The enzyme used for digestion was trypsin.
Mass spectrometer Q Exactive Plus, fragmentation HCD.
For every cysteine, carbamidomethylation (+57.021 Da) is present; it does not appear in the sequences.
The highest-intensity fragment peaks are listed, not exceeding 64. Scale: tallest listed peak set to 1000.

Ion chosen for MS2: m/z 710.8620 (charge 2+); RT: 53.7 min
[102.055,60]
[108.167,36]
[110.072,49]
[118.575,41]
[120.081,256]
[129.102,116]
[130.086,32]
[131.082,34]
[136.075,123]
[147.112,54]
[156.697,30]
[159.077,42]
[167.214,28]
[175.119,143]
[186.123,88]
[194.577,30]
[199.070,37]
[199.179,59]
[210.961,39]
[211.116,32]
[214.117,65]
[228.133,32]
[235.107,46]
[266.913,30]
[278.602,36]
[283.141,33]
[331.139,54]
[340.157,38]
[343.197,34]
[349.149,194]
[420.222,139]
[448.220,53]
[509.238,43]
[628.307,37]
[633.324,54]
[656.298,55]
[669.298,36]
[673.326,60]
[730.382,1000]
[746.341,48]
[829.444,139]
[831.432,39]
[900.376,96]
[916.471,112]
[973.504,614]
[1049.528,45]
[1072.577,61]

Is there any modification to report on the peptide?
No, none to report.

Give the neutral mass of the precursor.
The m/z less the proton mass (1.00728), all multiplied by 2, is 1419.709 Da.

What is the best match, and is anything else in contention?
1. FSNVGSVPSGGISGR (prob. 99%)

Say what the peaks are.
120.081: imm(F)
175.119: y1
186.123: int NV-CO
214.117: int NV
228.133: int GGI
235.107: b2
331.139: b3-H2O
343.197: int VGSV
349.149: b3
420.222: a4
448.220: b4
633.324: y7
673.326: b7-H2O
730.382: y8
829.444: y9
916.471: y10
973.504: y11
1072.577: y12

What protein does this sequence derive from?
Autophagy-related protein 13 N-terminal domain-containing protein (AXG93_3016s1330, A0A176WC37), residues 330 to 344.